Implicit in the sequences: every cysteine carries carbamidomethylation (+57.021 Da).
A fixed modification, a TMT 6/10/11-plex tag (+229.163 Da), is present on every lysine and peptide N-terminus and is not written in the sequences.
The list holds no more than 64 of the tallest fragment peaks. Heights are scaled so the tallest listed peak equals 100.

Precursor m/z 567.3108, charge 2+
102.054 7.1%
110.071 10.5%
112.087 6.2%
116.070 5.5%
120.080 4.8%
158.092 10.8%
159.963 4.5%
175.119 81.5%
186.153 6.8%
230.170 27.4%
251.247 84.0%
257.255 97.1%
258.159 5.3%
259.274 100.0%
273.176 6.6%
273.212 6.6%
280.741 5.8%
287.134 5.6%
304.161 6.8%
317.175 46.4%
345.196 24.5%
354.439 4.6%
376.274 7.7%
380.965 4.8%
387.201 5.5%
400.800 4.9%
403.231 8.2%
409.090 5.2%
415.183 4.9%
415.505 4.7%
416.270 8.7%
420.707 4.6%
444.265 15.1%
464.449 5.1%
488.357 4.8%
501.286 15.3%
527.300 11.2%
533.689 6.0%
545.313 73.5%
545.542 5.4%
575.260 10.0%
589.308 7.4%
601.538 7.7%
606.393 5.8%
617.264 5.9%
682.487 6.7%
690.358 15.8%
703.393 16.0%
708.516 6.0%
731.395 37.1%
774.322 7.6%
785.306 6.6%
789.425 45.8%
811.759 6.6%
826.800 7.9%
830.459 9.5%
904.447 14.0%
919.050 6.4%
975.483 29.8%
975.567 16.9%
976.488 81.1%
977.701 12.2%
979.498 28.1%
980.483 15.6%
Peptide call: DVTWVER
Posterior probability: 0.99
Chemical formula: C48[13C]4H81N12[15N]O15; Calculated mass: 1132.6080 Da; Intensity explained: 37%; Organism: Mytilus galloprovincialis; Order not fixed by the main ion series: none
Fragment matches: {"immonium E": 102.054, "immonium R-NH3": 112.087, "y1-NH3": 158.092, "y1": 175.119, "cleaved tag": 230.170, "y2-NH3": 287.134, "y2": 304.161, "b1": 345.196, "int. VTW": 387.201, "y3": 403.231, "a2": 416.270, "b2": 444.265, "b3-H2O": 527.300, "b3": 545.313, "y4": 589.308, "y5": 690.358, "a4": 703.393, "b4": 731.395, "y6": 789.425, "b5": 830.459}

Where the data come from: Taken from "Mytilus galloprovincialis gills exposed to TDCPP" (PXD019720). The specimen is from Mytilus galloprovincialis. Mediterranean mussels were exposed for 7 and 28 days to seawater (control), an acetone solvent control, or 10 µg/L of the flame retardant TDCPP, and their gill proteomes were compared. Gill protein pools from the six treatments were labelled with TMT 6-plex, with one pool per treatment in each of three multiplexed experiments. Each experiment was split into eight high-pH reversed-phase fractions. The sample: run type: fraction series; material: gills; mixed conditions: control, solvent control (acetone) and TDCPP 10 µg/L at 7 and 28 days; extract: high pH reversed-phase peptide fraction; fraction: fraction 3. The protease here was trypsin. The spectra were recorded on LTQ Orbitrap Elite.